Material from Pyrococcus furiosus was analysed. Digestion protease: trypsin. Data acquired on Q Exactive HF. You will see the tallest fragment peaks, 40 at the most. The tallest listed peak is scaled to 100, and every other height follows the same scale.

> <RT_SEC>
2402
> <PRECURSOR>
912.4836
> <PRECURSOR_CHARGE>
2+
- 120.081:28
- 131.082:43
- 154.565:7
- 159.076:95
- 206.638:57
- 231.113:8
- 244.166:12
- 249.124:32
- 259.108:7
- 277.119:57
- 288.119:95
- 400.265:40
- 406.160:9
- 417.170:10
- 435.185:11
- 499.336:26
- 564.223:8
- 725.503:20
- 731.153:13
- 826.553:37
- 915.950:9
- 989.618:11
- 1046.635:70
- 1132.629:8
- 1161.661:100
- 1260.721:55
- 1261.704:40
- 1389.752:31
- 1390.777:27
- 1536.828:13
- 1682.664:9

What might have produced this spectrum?
SAEFEVDGYTLIVRPK, confident

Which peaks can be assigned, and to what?
120.081: Imm-F
131.082: a2
159.076: b2
244.166: y2
249.124: int EF-CO
259.108: int EF-H2O
277.119: int EF
288.119: b3
400.265: y3
406.160: int EFE
417.170: b4-H2O
435.185: b4
499.336: y4
564.223: b5
725.503: y6
826.553: y7
989.618: y8
1046.635: y9
1161.661: y10
1260.721: y11
1389.752: y12
1536.828: y13

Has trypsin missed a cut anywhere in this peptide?
It has none.